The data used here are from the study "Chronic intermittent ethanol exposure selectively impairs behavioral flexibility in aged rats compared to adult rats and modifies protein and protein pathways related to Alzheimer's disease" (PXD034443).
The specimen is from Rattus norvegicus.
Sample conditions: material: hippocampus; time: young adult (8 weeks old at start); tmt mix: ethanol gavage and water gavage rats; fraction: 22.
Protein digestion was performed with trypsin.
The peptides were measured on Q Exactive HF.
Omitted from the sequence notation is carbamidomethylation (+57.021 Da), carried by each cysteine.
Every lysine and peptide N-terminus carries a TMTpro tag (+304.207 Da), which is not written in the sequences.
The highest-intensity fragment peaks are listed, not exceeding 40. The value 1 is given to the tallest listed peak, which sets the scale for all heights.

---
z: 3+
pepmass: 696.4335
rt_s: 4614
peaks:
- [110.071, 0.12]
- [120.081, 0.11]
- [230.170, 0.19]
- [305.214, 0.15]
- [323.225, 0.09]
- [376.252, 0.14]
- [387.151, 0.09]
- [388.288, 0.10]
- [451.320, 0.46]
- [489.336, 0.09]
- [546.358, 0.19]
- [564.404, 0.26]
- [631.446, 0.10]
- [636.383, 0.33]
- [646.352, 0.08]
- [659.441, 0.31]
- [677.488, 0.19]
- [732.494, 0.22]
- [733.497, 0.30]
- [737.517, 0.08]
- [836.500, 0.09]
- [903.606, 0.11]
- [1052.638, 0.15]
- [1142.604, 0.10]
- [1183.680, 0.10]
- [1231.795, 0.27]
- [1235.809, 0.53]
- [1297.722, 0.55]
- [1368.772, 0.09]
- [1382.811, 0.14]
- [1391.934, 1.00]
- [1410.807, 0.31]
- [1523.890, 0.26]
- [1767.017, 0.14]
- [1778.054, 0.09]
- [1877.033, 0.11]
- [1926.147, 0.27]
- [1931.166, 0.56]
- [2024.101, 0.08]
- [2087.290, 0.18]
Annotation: y1 +K = 451.32 | y2 +I = 564.40 | y3 +L = 677.49 | b1 +K = 737.52 | b3 +WE = 1052.64 | b4 +M = 1183.68 | b5 +N = 1297.72 | b6 +I = 1410.81 | b7 +L = 1523.89 | a6 = 1382.81 | precursor = 2087.29 | cleaved tag = 305.21
Top candidate: KWEMNILIK (very high, 99%)
Theoretical neutral mass: 2086.2794 Da | Precursor mass error: -0.4 ppm | Intensity explained: 33% | Neutral mass: 2086.279 Da | Order taken from the database: W2-E3